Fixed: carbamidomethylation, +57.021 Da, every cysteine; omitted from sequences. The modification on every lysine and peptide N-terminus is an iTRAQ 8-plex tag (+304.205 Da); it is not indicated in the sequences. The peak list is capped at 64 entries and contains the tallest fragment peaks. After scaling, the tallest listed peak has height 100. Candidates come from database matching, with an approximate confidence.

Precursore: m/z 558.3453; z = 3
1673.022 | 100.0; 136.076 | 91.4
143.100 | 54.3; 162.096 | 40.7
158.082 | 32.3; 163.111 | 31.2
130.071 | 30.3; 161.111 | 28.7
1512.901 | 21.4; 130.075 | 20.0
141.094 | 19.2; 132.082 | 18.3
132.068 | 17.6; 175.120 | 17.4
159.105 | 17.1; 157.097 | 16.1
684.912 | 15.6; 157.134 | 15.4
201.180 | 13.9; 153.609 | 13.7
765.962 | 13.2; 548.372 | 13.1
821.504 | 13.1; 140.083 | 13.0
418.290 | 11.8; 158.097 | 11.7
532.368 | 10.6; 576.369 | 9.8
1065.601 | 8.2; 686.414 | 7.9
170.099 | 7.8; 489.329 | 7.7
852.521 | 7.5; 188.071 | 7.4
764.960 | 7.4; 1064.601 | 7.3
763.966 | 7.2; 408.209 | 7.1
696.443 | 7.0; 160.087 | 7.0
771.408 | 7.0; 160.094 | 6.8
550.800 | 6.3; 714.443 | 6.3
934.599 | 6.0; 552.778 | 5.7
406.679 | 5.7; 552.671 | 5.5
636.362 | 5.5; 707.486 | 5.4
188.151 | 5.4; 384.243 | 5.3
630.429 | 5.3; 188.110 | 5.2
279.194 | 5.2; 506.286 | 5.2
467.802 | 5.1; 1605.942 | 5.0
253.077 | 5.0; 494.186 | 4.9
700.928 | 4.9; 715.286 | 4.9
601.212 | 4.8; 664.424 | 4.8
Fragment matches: precursor at 1673.022; Imm-Y at 136.076; y1 at 175.120; a3 at 548.372; y4 at 821.504; b1 at 418.290; b3 at 576.369; b2 at 489.329; b5 at 852.521; y5 at 934.599; precursor-NH3^3 at 552.671; y5^2 at 467.802
Leading candidate: LASYLDKVR
Confidence: very high, 99%
Mods: only the fixed ones
Theoretical neutral mass: 1672.0133 Da
Precursor mass error: +0.5 ppm
Share of listed intensity explained: 31%
Bonds covered: 6 of 8
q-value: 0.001
Neutral mass: 1672.014 Da
Order not shown by the fragments: D6-V8

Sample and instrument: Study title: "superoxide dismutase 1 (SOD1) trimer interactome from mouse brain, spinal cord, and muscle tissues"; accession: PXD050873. The sample was prepared from Mus musculus. Tissue homogenized for total protein; purified SOD1 dimer/trimer proteins covalently linked to magnetic carboxyl beads for pull-down; bound proteins eluted and identified by MALDI TOF/TOF mass spectrometry (5800 TOF/TOF), results processed in Scaffold. Sample details: genotype: wild type; material: skeletal muscle; extract: bead-bound proteins from SOD1 pull-down. Cleavage enzyme: trypsin. Spectra from 5800 TOF/TOF.